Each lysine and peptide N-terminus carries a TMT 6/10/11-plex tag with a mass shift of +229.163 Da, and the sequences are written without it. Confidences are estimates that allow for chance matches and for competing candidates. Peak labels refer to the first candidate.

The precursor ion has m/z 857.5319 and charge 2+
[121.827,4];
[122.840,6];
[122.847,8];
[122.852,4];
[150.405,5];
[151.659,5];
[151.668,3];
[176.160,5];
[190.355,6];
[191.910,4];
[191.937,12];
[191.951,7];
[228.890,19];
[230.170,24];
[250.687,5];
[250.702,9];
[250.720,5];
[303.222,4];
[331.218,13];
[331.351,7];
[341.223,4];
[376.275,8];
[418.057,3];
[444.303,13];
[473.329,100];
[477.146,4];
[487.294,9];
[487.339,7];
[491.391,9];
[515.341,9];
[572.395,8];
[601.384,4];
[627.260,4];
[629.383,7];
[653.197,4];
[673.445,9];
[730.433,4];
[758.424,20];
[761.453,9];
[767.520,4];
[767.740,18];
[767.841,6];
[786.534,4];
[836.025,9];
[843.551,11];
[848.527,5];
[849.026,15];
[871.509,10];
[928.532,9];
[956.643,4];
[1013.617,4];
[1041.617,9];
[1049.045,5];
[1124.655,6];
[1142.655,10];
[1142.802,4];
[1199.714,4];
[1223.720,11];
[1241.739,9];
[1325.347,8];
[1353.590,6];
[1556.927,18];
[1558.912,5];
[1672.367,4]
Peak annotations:
- y1 +K, 376.28
- y2 +P, 473.33
- y3 +V, 572.40
- y4 +T, 673.45
- y5 +L, 786.53
- y6 +G, 843.55
- y7 +L, 956.64
- y9 +NE, 1199.71
- b1 +T, 331.22
- b2 +L, 444.30
- b3 +A, 515.34
- b4 +N, 629.38
- b5 +E, 758.42
- b6 +L, 871.51
- b7 +G, 928.53
- b8 +L, 1041.62
- b9 +T, 1142.66
- b10 +V, 1241.74
- b9-H2O, 1124.66
- b10-H2O, 1223.72
- a1, 303.22
- a3, 487.34
- a4, 601.38
- a5, 730.43
- a8, 1013.62
- precursor-H2O++, 848.53
- precursor-NH3++, 849.03
- whole tag, 230.17
First choice: TLANELGLTVPK (0.99)
Modifications: only the fixed ones
Calculated mass: 1713.0442 Da
Explained intensity: 58%
Bonds covered: 11 of 11
Residues whose order the peaks leave open: none

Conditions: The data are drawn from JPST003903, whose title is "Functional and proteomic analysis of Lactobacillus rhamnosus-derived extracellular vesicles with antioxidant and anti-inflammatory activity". The origin of the sample is Lacticaseibacillus rhamnosus. Conditions of this sample: strain: BS-Pro-8 (KCTC 15876BP); material: bacterial vesicles (extracellular vesicles and cell-derived vesicles, pooled); method: TMT 6-plex, nano-LC C18, Orbitrap Exploris 480; tmt channels: extracellular vesicles and cell-derived vesicles. Digest: trypsin. Dissociation method: HCD.